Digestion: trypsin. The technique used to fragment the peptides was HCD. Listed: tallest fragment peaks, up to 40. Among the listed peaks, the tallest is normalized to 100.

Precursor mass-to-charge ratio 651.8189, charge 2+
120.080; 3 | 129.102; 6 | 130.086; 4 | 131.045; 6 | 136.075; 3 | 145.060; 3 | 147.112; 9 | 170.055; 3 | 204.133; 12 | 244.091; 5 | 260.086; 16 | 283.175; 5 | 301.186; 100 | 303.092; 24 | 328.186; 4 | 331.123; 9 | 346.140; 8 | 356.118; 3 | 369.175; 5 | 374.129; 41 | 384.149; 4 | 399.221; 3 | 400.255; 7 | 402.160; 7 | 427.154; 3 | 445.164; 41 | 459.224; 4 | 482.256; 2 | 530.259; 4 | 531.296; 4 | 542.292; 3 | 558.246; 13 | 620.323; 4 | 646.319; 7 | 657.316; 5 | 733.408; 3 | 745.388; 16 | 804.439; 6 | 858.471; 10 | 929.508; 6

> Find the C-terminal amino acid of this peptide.
It is lysine (K).

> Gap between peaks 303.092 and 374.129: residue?
gap=71.037; residue=alanine (A); residue mass=71.037

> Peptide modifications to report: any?
Yes (carbamylation on the N-terminus).

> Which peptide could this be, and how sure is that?
(+43.01)-SGDAAIVDMVPGK
Certainty: high, 99%

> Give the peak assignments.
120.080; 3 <n/a> | 129.102; 6 <y1-H2O+> | 130.086; 4 <y1-NH3+> | 131.045; 6 <b1+> | 136.075; 3 <n/a> | 145.060; 3 <n/a> | 147.112; 9 <y1+> | 170.055; 3 <b2-H2O+> | 204.133; 12 <y2+> | 244.091; 5 <internal-GDA> | 260.086; 16 <n/a> | 283.175; 5 <y3-H2O+> | 301.186; 100 <y3+> | 303.092; 24 <b3+> | 328.186; 4 <internal-IVD> | 331.123; 9 <n/a> | 346.140; 8 <internal-VDM> | 356.118; 3 <b4-H2O+> | 369.175; 5 <n/a> | 374.129; 41 <b4+> | 384.149; 4 <n/a> | 399.221; 3 <internal-AIVD> | 400.255; 7 <y4+> | 402.160; 7 <n/a> | 427.154; 3 <b5-H2O+> | 445.164; 41 <b5+> | 459.224; 4 <internal-IVDM> | 482.256; 2 <n/a> | 530.259; 4 <n/a> | 531.296; 4 <y5+> | 542.292; 3 <n/a> | 558.246; 13 <b6+> | 620.323; 4 <n/a> | 646.319; 7 <y6+> | 657.316; 5 <b7+> | 733.408; 3 <n/a> | 745.388; 16 <y7+> | 804.439; 6 <n/a> | 858.471; 10 <y8+> | 929.508; 6 <y9+>

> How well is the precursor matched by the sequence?
Theoretical m/z 651.8216; mass error -4.1 ppm.

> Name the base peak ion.
m/z 301.186 is identified as y3+, representing the last 3 residues (PGK), charge 1+.